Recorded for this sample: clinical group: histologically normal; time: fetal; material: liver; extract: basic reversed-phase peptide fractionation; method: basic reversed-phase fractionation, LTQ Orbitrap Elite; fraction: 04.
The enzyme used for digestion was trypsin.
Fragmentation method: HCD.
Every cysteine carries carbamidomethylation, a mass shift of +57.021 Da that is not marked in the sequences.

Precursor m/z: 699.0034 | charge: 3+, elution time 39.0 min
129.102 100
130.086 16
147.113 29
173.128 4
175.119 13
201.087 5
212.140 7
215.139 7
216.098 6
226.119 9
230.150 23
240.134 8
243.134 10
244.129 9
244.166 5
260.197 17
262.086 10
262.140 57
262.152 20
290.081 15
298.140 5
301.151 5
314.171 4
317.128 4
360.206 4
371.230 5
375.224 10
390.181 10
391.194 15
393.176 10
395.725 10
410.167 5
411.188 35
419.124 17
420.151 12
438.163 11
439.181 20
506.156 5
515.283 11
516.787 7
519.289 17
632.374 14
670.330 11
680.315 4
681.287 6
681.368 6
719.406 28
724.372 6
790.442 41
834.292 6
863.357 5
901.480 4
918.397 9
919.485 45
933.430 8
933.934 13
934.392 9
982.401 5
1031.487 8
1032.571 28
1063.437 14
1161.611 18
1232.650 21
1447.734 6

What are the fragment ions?
175.119 y1 +R | 262.152 y2 +S | 391.194 y3 +E | 519.289 y4 +K | 632.374 y5 +L | 719.406 y6 +S | 360.206 y6 2+ | 790.442 y7 +A | 395.725 y7 2+ | 919.485 y8 +E | 1032.571 y9 +L | 516.787 y9 2+ | 1161.611 y10 +E | 1232.650 y11 +A | 1447.734 y13 +SQ | 724.372 y13 2+ | 933.430 y16 2+ +CEE | 230.150 b2 +TK | 390.181 b3 +C | 863.357 b7 | 934.392 b8 +A | 1063.437 b9 +E | 901.480 y8-H2O | 212.140 b2-H2O | 201.087 int. AE | 215.139 int. EL-CO | 216.098 int. SQ | 243.134 int. EL | 262.086 int. CE-CO | 290.081 int. CE | 314.171 int. AEL | 371.230 int. LKE | 419.124 int. CEE | 506.156 int. CEES | 933.934 y16 2+ M+1

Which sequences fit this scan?
TKCEESQAELEASLKESR, 99%

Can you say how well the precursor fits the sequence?
Computed m/z 699.0039, giving -0.7 ppm error.

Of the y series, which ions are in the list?
y1, y2, y3, y4, y5, y6, y7, y8, y9, y10, y11, y13 and y16.

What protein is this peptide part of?
Myosin-3 (MYH3, P11055), residues 1459 to 1476.